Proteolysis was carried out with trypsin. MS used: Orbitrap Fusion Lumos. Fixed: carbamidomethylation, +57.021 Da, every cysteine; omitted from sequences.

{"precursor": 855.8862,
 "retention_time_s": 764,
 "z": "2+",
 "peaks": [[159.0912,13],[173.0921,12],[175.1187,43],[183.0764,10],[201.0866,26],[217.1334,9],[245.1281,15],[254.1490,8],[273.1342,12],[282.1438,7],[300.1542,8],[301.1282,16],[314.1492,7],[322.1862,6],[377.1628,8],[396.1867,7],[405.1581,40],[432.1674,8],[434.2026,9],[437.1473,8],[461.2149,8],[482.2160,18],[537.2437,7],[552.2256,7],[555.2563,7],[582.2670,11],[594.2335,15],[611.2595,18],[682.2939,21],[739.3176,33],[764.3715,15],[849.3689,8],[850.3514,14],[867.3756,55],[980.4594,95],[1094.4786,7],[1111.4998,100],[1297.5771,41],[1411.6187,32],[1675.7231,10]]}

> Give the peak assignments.
175.1187 y1
322.1862 y2
482.2160 y3
611.2595 y4
739.3176 y5
867.3756 y6
980.4594 y7
1111.4998 y8
1297.5771 y9
1411.6187 y10
201.0866 b2
300.1542 b3
594.2335 y4-NH3
849.3689 y6-H2O
850.3514 y6-NH3
1094.4786 y8-NH3
183.0764 b2-H2O
282.1438 b3-H2O
396.1867 b4-H2O
582.2670 b5-H2O
173.0921 a2
273.1342 internal-NW-CO
301.1282 internal-NW
432.1674 internal-NWM
437.1473 internal-ECF
159.0912 imm(W)

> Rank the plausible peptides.
1) EAVNWMLQQECFR: very strong, 99%

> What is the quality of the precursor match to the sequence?
Calculation gives m/z 855.8900, hence an error of -4.4 ppm.

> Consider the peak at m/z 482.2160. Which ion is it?
The m/z 482.2160 peak is y3, meaning the last 3 residues (CFR), charge 1+.

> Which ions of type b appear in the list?
b2 and b3.